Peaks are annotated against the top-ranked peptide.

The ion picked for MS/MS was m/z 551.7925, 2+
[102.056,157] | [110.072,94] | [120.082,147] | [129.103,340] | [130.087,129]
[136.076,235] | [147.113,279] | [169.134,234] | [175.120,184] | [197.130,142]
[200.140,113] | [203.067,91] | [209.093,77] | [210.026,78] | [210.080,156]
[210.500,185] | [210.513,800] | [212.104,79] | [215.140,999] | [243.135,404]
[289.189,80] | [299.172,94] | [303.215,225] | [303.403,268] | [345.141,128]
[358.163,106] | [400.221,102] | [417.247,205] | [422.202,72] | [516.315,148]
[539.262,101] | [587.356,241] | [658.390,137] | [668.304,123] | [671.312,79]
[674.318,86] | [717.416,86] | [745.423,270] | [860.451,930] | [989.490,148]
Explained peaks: y1 = 147.113 | y3 = 289.189 | y4 = 417.247 | y5 = 516.315 | y6 = 587.356 | y7 = 658.390 | y8 = 745.423 | y9 = 860.451 | y10 = 989.490 | b2 = 243.135 | b3 = 358.163 | y1-H2O = 129.103 | y1-NH3 = 130.087 | y2-H2O = 200.140 | y4-NH3 = 400.221 | a2 = 215.140 | int. DS = 203.067 | int. AVQ = 299.172 | int. DSAA = 345.141 | E immonium = 102.056
Leading candidate: LEDSAAVQAAK
Estimated confidence: 0.99
Close rivals: none found
PTMs: none; Chemical formula: C46H79N13O18; Calculated monoisotopic mass: 1101.5666 Da; Precursor error: +3.5 ppm; Explained intensity: 60%; Cleavages seen: 9 of 10

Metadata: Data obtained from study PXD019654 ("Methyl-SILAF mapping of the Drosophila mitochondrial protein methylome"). Material from Drosophila melanogaster was analysed. Proteolysis was carried out with trypsin. Which fragmentation method? HCD.